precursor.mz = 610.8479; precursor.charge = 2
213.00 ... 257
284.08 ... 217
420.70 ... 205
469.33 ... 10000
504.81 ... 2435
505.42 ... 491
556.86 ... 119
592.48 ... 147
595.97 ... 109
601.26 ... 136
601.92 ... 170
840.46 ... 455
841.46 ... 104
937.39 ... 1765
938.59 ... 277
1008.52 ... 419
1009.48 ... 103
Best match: VLAPPPEE[+14.0157]VQK, 20%; else VLAPPPE[+14.0157]EVQK, 20%
The fragments leave the site open.
Labelled peaks, taking the likeliest candidate: 213.00 b2, 284.08 b3, 420.70 y7^2, 469.33 y8^2, 504.81 y9^2, 840.46 y7, 841.46 y7 iso1, 937.39 y8, 1008.52 y9, 1009.48 y9 iso1

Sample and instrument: Sample origin: Homo sapiens. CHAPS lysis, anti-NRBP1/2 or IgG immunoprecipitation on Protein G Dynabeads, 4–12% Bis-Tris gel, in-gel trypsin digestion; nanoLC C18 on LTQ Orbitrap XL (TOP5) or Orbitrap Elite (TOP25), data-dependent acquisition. The sample: strain: MCF-7; material: cells; extract: immunoprecipitate, in-gel trypsin digest. Enzyme: trypsin. MS2 resolution: low (0.5 m/z tolerance).